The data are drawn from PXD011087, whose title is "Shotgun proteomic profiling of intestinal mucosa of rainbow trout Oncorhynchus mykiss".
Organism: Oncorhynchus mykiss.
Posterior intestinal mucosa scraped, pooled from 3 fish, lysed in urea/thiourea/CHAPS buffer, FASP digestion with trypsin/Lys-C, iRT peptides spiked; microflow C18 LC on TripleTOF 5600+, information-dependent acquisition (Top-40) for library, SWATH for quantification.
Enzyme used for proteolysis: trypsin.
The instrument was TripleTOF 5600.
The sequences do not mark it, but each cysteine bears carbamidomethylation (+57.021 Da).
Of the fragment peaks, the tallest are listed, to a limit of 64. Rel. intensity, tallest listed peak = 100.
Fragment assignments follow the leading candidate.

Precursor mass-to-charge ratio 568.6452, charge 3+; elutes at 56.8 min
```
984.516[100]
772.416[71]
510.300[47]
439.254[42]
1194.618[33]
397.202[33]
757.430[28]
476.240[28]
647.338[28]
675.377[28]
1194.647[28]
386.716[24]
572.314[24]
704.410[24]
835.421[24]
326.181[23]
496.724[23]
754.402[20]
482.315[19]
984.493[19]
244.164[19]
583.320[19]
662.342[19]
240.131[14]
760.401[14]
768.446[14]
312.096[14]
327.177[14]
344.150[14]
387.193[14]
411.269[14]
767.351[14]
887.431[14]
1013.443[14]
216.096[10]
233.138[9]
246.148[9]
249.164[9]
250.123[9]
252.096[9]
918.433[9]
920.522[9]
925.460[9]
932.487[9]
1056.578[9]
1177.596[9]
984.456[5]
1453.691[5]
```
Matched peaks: y4+ 476.240, y6+ 675.377, y7+ 772.416, y7++ 386.716, y8+ 887.431, y9+ 984.493, y11+ 1194.647, b4+ 397.202, b5+ 510.300, y7-H2O+ 754.402, y11-NH3+ 1177.596, KEE internal 387.193
Leading candidate: APLDIPIPDPAKEEAK
Posterior probability: 90%
Also possible: none close
Modified residues: none; Elemental formula: C77H126N18O25; Calculated mass: 1702.9142 Da; Mass error: -0.2 ppm; Share of listed intensity explained: 34%; Bond coverage: 7 of 15; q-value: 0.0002; Source protein: Proteasome activator complex subunit 1 (PSME1, C1BGH6); Residues: 58-73; Species: Oncorhynchus mykiss; Measured neutral mass: 1702.914 Da